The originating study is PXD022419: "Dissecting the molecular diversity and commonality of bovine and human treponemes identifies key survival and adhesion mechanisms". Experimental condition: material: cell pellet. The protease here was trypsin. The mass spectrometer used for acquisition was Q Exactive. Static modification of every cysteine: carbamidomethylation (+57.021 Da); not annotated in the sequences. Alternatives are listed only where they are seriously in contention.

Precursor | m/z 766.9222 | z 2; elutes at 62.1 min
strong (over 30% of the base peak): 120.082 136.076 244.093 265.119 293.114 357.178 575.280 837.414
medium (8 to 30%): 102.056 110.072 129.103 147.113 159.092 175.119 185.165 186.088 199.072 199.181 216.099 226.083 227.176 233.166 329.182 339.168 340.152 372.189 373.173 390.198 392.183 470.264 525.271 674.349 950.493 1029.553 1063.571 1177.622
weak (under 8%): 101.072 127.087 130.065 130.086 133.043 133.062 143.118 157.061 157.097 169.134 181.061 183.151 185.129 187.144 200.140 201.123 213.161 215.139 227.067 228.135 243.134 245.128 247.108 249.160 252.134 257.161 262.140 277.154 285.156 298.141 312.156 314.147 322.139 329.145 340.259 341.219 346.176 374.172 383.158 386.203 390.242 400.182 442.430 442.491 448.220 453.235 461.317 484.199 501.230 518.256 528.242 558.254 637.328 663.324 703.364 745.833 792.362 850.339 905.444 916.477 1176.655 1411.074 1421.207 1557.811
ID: NELLLIYVGQQDK (confidence 0.99)
PTMs: none
Formula: C69H113N17O22
Calculated monoisotopic mass: 1531.8246 Da
Precursor mass error: +3.4 ppm
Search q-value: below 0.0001
Protein match: Uncharacterized protein (FUT82_10540, A0A0B7GX27)
Position in protein: 132-144
Observed mass: 1531.830 Da
Residues whose order the peaks leave open: N1-E2
Peak assignments:
- 101.072: Q immonium
- 102.056: E immonium
- 129.103: y1-H2O
- 130.086: y1-NH3
- 136.076: Y immonium
- 147.113: y1
- 157.097: int(VG)
- 186.088: int(GQ)
- 199.181: int(LL-CO)
- 215.139: int(EL-CO)
- 216.099: a2
- 226.083: b2-H2O
- 227.067: b2-NH3
- 227.176: int(LL)
- 243.134: int(EL)
- 244.093: b2
- 249.160: int(IY-CO)
- 262.140: y2
- 277.154: int(IY)
- 285.156: int(VGQ)
- 314.147: int(GQQ)
- 329.182: a3
- 339.168: b3-H2O
- 340.152: b3-NH3
- 340.259: int(LLL)
- 357.178: b3
- 372.189: y3-H2O
- 373.173: y3-NH3
- 390.198: y3
- 390.242: int(LIY)
- 448.220: int(YVGQ)
- 453.235: b4-NH3
- 470.264: b4
- 501.230: y4-NH3
- 518.256: y4
- 558.254: y5-NH3
- 575.280: y5
- 674.349: y6
- 837.414: y7
- 950.493: y8
- 1063.571: y9
- 1176.655: y10
Further peaks fit a co-eluting peptide: EYVILNVDALEQK/2 at m/z 767.42, with b2 293.114, b3 392.183, y6 703.364, y8 916.477, y9 1029.553